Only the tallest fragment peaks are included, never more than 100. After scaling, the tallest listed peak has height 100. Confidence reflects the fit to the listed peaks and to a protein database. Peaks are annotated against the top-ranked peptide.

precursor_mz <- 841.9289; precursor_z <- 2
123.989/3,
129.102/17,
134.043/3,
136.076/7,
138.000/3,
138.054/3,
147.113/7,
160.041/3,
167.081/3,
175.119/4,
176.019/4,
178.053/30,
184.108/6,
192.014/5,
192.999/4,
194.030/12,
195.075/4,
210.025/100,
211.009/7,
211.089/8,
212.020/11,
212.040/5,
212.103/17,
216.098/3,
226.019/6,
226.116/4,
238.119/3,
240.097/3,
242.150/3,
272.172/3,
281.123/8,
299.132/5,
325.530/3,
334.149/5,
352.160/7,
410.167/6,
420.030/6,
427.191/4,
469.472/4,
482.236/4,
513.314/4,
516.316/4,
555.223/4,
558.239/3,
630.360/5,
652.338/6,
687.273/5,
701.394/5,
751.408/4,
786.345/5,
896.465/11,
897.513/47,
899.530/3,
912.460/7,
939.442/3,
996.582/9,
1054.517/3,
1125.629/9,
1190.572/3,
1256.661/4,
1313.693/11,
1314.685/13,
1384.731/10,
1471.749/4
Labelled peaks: y1+ +K at 147.113; y5+ at 516.316; y7+ +GG at 630.360; y8+ +A at 701.394; y10+ +PV at 897.513; y11+ +V at 996.582; y12+ +E at 1125.629; y13+ +M at 1256.661; y14+ +G at 1313.693; y15+ +A at 1384.731; y16+ +S at 1471.749; b2+ +NP at 212.103; b3+ +S at 299.132; b5+ +AG at 427.191; b6+ +M at 558.239; b7+ +E at 687.273; b8+ +V at 786.345; y1-H2O+ at 129.102; b2-NH3+ at 195.075; b3-H2O+ at 281.123; b4-H2O+ at 352.160; b5-NH3+ at 410.167; a2+ at 184.108; internal-SAG at 216.098; y14+ iso1 at 1314.685
Proposed peptides:
#1 NPSAGMEVPVAGGGNVVK (firm)
Modifications: none | Formula: C71H119N21O24S | Theoretical neutral mass: 1681.8458 Da | Cleavages seen: 11 of 17 | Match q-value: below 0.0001 | Measured neutral mass: 1681.843 Da

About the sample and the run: The specimen is from Arabidopsis thaliana. Enzymatic digestion was performed using trypsin. Acquisition was done on Q Exactive Plus.